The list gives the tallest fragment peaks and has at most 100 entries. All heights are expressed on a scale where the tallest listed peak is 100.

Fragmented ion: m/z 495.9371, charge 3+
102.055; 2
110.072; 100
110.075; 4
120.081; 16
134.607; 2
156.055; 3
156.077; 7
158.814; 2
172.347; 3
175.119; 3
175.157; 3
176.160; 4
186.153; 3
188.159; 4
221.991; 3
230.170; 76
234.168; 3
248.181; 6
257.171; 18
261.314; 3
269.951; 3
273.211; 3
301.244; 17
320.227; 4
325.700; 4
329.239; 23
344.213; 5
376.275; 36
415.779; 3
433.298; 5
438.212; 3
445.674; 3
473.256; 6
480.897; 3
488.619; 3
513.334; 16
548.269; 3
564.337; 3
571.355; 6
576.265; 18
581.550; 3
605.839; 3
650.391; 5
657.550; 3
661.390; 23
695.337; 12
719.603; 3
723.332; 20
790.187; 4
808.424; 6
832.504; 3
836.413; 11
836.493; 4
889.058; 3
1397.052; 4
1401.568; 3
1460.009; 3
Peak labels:
mz,ion
376.275,y1
513.334,y2
257.171,y2²⁺
650.391,y3
325.700,y3²⁺
344.213,b1
473.256,b2
576.265,b3
723.332,b4
836.413,b5
548.269,a3
695.337,a4
808.424,a5
102.055,immonium E
110.072,immonium H
120.081,immonium F
230.170,cleaved tag
Hits: {"[TMT6plex]-NECFLHHK[TMT6plex]": "90%"}
PTMs: a TMT 6/10/11-plex tag on the N-terminus and a TMT 6/10/11-plex tag on K8 | Precursor mass error: -4.7 ppm | Bond coverage: 7 of 7 | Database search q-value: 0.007 | Organism: Oryctolagus cuniculus | Measured neutral mass: 1484.789 Da | Order taken from the database: none

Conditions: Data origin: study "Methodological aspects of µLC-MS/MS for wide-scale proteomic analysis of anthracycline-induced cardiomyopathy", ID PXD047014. Species: Oryctolagus cuniculus. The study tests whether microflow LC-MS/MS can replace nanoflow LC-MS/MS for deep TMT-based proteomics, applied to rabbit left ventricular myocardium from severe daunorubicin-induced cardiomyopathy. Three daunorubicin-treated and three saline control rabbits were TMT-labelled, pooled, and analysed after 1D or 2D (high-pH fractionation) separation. Sample conditions: strain: New Zealand White; material: left ventricular myocardium; tmt channels: daunorubicin-treated and saline control, 3 animals each. Digestion of the proteins employed trypsin. Precursors were fragmented using HCD; instrument: Q Exactive.